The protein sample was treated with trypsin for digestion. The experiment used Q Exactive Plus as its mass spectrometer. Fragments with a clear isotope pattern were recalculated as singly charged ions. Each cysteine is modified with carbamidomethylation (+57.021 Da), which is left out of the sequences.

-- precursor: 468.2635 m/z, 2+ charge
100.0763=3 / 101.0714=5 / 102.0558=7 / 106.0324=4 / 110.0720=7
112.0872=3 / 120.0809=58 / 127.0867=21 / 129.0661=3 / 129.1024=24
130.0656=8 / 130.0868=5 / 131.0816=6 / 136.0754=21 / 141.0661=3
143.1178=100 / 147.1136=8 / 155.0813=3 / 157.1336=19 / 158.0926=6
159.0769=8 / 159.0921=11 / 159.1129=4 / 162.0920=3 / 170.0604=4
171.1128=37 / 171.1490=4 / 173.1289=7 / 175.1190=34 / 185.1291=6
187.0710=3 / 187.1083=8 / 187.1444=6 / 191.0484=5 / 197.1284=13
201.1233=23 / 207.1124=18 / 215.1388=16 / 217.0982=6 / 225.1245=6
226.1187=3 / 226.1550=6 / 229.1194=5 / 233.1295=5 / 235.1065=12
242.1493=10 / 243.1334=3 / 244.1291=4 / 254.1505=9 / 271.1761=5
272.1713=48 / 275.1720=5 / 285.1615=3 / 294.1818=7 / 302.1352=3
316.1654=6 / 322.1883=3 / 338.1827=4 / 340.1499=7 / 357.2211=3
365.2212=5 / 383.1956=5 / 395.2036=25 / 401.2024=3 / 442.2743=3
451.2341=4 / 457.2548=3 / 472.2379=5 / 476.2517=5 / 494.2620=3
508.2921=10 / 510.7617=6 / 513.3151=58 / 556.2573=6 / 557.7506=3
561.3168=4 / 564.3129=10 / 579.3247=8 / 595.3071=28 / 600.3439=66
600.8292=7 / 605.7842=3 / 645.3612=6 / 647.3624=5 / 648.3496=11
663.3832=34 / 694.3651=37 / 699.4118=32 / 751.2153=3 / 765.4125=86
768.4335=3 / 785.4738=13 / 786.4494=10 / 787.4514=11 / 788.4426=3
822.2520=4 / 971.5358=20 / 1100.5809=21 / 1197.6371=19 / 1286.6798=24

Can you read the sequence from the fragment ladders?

Neutral precursor mass: 934.512 Da, from m/z 468.2635 at charge 2+.

y-ion series, C-terminus onward, starting at 19.018 (water plus a proton):
y1 147.1136: +128.0958 = K
y2 294.1818: +147.0682 = F
y3 365.2212: +71.0394 = A
y4 494.2620: +129.0408 = E
y5 595.3071: +101.0451 = T
y6 694.3651: +99.0580 = V
y7 765.4125: +71.0474 = A
Delta (MH+ - last y): 170.11 = perhaps A + V, or G + L/I (order unknown)

From the N-terminus, the b series, with one proton (1.007) as its origin:
b2 171.1128: +170.1055 = perhaps A + V, or G + L/I (order unknown)
b3 242.1493: +71.0365 = A
b5 442.2743: +200.1250 = perhaps L/I + S, or T + V (order unknown)

Together the steps give <gap 170.1055>AVTEAFK, with each open stretch written as its mass.

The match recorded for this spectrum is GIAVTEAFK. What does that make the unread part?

GI weighs 170.106, for the gap of 170.1055.
Peptide mass: 934.512 Da (calculated).

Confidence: near certain
Peak labels:
ion	m/z
immonium E	102.06
immonium F	120.08
y1-H2O	129.10
y1-NH3	130.09
a2	143.12
y1	147.11
b2	171.11
b3	242.15
y2	294.18
int(TEA)	302.14
y3	365.22
int(AVTE)	401.20
b5	442.27
y4-H2O	476.25
y4	494.26
y5	595.31
y6	694.37
y7	765.41